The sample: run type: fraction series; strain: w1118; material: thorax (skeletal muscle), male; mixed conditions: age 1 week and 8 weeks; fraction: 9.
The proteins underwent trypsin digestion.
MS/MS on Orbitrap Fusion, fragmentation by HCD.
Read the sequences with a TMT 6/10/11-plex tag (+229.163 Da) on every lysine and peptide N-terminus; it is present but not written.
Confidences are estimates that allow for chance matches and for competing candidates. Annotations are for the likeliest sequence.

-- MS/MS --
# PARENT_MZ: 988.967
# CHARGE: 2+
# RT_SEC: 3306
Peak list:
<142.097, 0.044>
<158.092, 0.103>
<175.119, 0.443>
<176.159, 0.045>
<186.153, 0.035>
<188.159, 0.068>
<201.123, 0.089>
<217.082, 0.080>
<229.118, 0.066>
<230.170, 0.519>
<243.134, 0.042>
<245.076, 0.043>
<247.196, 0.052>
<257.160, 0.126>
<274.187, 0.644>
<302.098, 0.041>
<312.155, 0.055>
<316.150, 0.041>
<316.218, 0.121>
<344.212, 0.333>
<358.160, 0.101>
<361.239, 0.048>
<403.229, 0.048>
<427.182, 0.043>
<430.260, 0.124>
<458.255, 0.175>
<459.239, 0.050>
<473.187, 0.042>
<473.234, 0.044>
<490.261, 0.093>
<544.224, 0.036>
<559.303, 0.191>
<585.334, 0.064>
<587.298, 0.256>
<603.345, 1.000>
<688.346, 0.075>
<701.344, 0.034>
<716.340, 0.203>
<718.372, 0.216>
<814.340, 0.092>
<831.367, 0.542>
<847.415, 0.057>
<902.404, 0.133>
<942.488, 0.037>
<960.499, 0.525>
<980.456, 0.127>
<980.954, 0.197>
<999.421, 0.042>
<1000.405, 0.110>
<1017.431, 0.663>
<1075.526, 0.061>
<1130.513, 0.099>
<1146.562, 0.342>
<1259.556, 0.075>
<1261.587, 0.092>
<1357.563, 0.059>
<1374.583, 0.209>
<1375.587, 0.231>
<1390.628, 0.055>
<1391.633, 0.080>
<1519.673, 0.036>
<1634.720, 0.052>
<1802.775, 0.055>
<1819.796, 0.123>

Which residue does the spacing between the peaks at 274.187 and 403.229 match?
The peaks are 129.042 apart, matching glutamate (E) with residue mass 129.043.

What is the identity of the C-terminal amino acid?
R, that is, arginine.

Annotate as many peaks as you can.
y5 603.345 | b7 1017.431 | y2 274.187 | b5 831.367 | y8 960.499 | tag ion 230.170 | y1 175.119 | y10 1146.562 | b1 344.212 | b3 587.298 | b10 isotope 1375.587 | y6 718.372 | b10 1374.583 | b4 716.340 | precursor-NH3 2+ isotope 980.954 | a3 559.303 | b2 458.255 | b6 902.404 | precursor-NH3 2+ 980.456 | y2-NH3 257.160 | a2 430.260 | a1 316.218 | b7-NH3 1000.405 | y1-NH3 158.092 | int DLE 358.160 | b8 1130.513 | y4 490.261 | y11 1261.587 | b5-NH3 814.340 | int LS 201.123 | y12 isotope 1391.633 | int SE 217.082 | a4 688.346 | b9 1259.556 | int DL 229.118 | y5-H2O 585.334 | y9 1075.526 | b10-NH3 1357.563 | y7 847.415 | y12 1390.628 | y3 403.229 | y4-NH3 473.234 | int ED 245.076 | int DLED 473.187 | int LE 243.134 | b7-H2O 999.421 | int DLS 316.150 | int DAD 302.098 | y8-H2O 942.488 | y13 1519.673 | y6-NH3 701.344

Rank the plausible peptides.
NNEEDADLEDLSEVR
Probability: 99%
Close rivals: none close

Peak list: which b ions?
b1, b2, b3, b4, b5, b6, b7, b8, b9 and b10.